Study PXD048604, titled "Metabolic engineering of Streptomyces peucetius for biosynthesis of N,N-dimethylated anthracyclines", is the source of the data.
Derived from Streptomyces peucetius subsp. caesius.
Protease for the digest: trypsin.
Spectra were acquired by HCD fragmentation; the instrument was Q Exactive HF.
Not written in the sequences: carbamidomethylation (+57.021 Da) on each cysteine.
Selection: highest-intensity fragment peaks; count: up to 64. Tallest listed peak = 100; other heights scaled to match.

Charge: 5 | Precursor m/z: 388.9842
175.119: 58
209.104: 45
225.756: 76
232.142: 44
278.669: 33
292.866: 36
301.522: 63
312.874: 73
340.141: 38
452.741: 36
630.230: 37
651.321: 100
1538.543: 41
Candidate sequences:
* AHMEEDTGKSTHVGGATGR, toss-up
Precursor neutral mass: 1939.885 Da
Fragment annotation:
175.119,y1
209.104,b2
232.142,y2
340.141,b3